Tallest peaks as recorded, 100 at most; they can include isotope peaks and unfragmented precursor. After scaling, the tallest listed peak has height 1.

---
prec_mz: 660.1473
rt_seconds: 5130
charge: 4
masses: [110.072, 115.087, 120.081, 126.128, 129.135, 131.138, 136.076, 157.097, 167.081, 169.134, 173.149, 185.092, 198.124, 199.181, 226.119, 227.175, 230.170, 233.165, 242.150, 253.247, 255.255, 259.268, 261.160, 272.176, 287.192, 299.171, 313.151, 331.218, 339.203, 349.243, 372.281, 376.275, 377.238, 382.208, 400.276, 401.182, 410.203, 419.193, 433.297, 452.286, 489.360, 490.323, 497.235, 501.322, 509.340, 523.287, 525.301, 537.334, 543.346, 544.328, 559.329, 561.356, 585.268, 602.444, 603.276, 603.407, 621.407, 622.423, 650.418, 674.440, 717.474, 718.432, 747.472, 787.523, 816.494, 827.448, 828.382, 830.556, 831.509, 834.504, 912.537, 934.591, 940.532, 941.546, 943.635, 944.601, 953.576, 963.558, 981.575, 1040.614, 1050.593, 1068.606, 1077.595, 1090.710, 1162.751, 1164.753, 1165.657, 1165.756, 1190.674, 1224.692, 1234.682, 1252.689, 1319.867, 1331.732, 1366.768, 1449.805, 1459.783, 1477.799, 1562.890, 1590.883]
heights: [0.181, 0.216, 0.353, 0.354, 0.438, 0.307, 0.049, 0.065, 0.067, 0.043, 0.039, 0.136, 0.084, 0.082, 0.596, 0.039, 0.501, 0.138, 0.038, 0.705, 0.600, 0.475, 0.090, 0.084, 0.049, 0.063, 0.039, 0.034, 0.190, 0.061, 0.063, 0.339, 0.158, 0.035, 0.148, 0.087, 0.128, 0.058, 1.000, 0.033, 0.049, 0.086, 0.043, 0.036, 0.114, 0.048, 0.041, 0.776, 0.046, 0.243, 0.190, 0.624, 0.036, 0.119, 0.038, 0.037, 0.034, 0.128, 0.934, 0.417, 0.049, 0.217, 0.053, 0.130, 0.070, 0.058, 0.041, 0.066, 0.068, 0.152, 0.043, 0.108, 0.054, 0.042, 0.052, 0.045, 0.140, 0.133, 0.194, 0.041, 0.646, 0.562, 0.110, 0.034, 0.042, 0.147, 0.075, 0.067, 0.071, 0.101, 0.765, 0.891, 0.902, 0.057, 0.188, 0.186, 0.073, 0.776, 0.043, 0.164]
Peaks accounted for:
- 110.072: Imm-H
- 120.081: Imm-F
- 126.128: reporter ion
- 129.135: reporter ion
- 131.138: reporter ion
- 157.097: internal PS-CO
- 167.081: internal PS-H2O
- 185.092: internal PS
- 198.124: internal PQ-CO
- 199.181: internal LI-CO
- 226.119: internal PQ
- 227.175: internal LI
- 230.170: cleaved tag
- 233.165: internal IF-CO
- 242.150: internal QL
- 261.160: internal IF
- 287.192: b1
- 299.171: internal IQG
- 313.151: internal SPQ
- 339.203: internal PQL
- 372.281: a2
- 376.275: y1
- 400.276: b2
- 410.203: internal PSPQ
- 419.193: internal PSFS
- 433.297: y2
- 452.286: internal PQLI
- 509.340: a3
- 523.287: internal PSPQL
- 537.334: b3
- 543.346: y3-H2O
- 544.328: y3-NH3
- 561.356: y3
- 603.276: internal PSFSPS
- 622.423: a4
- 650.418: b4
- 674.440: y4
- 747.472: b5
- 787.523: y5
- 816.494: b6-H2O
- 834.504: b6
- 934.591: y6
- 953.576: a7
- 963.558: b7-H2O
- 981.575: b7
- 1040.614: a8
- 1050.593: b8-H2O
- 1068.606: b8
- 1165.657: b9
- 1224.692: a10
- 1234.682: b10-H2O
- 1252.689: b10
- 1331.732: b11-H2O
- 1449.805: a12
- 1459.783: b12-H2O
- 1477.799: b12
- 1562.890: a13
- 1590.883: b13
Match: [TMT6plex]-GLHLPSFSPSPQLIFIIQGK[TMT6plex]
Estimated confidence: very strong, 99%
Mods: a TMT 6/10/11-plex tag on the N-terminus and a TMT 6/10/11-plex tag on K20
Calculated monoisotopic mass: 2636.5460 Da
Precursor mass error: +5.3 ppm
Intensity explained: 72%
Bonds covered: 18 of 19
Precursor neutral mass: 2636.560 Da
Specificity: one end was not made by the enzyme
Residues whose order the peaks leave open: P11-Q12

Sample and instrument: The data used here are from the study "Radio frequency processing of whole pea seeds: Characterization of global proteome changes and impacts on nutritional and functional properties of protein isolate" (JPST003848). The biological material was derived from Lathyrus oleraceus subsp. oleraceus. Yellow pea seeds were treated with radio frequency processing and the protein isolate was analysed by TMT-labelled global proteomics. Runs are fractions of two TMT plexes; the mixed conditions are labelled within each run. Recorded for this sample: material: seed protein isolate. The enzyme used for digestion was trypsin. Instrument: Q Exactive.